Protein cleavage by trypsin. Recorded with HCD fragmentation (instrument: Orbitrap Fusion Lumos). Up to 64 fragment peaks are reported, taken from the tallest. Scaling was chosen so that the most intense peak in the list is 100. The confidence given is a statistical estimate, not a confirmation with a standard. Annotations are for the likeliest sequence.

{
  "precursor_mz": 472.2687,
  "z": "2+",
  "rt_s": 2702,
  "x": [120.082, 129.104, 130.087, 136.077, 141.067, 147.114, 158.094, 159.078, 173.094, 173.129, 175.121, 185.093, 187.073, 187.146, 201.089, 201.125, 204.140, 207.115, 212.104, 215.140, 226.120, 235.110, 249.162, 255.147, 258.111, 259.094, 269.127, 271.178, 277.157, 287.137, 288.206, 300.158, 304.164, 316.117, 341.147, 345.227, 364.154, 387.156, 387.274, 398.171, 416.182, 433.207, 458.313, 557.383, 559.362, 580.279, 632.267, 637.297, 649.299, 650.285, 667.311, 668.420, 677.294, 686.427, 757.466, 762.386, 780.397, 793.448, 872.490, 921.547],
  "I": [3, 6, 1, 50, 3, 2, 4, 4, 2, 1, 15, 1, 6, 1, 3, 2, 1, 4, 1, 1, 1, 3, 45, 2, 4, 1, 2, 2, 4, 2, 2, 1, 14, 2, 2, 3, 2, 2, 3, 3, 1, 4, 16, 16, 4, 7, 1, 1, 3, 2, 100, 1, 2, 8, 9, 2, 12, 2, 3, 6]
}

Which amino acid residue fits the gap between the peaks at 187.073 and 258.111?
That is a gap of 71.038, so it matches alanine (A) (residue mass 71.037).

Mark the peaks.
158.094 y1-17, 159.078 a2, 175.121 y1, 187.073 b2, 258.111 b3, 271.178 y2-17, 288.206 y2, 300.158 AEV internal, 316.117 DAE internal, 387.156 b4, 387.274 y3, 458.313 y4, 557.383 y5, 668.420 y6-18, 686.427 y6, 757.466 y7, 872.490 y8

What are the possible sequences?
ADAEVAVLR
Chance of being right: 99%
Looks chimeric with: YISFEER/2 at m/z 472.23, with 277.157 b2, 304.164 y2, 433.207 y3, 580.279 y4, 667.311 y5, 780.397 y6